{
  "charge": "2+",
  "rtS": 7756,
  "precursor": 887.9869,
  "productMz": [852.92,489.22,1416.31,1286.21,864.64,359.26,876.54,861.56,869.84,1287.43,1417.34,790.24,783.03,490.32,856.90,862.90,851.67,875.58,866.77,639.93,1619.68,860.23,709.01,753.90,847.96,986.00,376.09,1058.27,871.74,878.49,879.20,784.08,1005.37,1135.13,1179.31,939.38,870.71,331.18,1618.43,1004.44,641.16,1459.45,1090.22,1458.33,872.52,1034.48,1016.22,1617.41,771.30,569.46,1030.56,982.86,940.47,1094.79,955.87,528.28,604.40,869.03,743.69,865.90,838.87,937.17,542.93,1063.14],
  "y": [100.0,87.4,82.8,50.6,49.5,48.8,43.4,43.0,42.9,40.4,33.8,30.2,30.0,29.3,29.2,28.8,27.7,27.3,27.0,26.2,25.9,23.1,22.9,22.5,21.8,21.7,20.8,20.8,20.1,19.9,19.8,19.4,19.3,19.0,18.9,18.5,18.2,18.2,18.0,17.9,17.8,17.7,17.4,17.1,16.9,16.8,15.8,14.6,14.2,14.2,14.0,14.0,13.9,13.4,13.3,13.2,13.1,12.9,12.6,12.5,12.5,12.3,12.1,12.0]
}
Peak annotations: 376.09 y1 | 489.22 y2 | 490.32 y2 isotope | 639.93 b4 | 771.30 b5 | 790.24 y5 | 1004.44 y7 | 1135.13 y8 | 1286.21 b10 | 1416.31 y11 | 1417.34 y11 isotope
Peptide: [TMT6plex]-EPLAMDVGEDLK[TMT6plex], secure
PTMs: a TMT 6/10/11-plex tag on the N-terminus and a TMT 6/10/11-plex tag on K12
Elemental formula: C72[13C]8H133N15[15N]2O25S
Calculated monoisotopic mass: 1773.9588 Da
Error: +0.2 ppm
Share of listed intensity explained: 25%
Backbone bonds with an ion: 6 of 11
Order taken from the database: P2-A4, D6-V7, G8-D10

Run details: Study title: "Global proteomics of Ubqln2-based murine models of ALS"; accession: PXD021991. Organisms in this study: Homo sapiens and Mus musculus. Recorded for this sample: material: hippocampus; tmt channels: Ubqln2 knockout and wild type littermates mixed; method: TMT10-plex SPS-MS3, Orbitrap Fusion; fraction: 10. Proteolytic enzyme: trypsin. Fragmentation mode: CID. Expect fragment mass errors of up to 0.5 m/z.